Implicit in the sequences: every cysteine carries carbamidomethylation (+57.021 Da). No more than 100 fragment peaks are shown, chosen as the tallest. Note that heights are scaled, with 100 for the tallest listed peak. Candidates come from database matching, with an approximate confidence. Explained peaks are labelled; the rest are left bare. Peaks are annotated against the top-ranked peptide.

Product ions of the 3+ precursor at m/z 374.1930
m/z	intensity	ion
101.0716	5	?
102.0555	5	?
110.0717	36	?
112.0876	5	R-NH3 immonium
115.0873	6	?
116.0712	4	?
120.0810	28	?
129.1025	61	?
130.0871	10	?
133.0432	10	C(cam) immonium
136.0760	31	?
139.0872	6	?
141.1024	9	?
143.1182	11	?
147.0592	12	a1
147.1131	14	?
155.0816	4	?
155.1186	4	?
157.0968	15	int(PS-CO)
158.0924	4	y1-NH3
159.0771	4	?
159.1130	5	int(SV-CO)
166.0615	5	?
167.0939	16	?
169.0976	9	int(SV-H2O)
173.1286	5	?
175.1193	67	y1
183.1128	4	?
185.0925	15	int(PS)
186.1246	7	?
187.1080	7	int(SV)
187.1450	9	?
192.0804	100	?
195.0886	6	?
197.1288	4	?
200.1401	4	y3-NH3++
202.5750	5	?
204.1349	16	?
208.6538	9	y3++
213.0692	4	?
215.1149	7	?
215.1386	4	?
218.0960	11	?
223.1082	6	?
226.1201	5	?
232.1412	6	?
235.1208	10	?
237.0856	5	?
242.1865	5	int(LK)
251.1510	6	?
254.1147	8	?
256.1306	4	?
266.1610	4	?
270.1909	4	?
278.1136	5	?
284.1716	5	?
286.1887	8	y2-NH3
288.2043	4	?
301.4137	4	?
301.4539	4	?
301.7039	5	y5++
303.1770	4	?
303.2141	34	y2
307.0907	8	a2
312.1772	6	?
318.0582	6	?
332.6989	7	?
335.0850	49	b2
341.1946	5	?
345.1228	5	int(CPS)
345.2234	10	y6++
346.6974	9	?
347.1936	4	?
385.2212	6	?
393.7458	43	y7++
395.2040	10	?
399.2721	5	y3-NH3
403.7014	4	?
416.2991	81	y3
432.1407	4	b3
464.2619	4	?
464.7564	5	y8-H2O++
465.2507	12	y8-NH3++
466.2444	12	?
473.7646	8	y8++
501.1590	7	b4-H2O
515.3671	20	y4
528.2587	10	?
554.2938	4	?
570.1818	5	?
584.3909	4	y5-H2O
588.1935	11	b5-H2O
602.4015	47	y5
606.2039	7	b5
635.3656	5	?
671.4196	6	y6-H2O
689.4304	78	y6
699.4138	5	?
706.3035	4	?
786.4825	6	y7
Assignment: [Carbamyl]-MCPSSVLKR
Certainty: 85%
Next best: another sequence or form (prob. 15%)
Protein: Amine oxidase (LOC100147151, F7CWC8)
Protein positions: 439-447
Neutral mass: 1119.557 Da
Residues whose order the peaks leave open: none

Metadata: The sample material stems from Equus caballus. The study examines how the proteome and transcriptome of the equine embryo change during maternal recognition of pregnancy. Embryos were collected by uterine flushing from mares on days 10 to 13 after ovulation, and proteins were compared mainly between small (≤5 mm) and large (≥7 mm) embryos. Embryo samples concentrated on 10K Amicon filters, short SDS-PAGE, in-gel reduction, alkylation, LysC and trypsin digestion; nano-LC on a 50 cm C18 EasySpray column coupled to a Q Exactive HF-X, data-dependent acquisition, MaxQuant analysis. The proteins were cleaved with trypsin. Spectra were acquired by HCD fragmentation.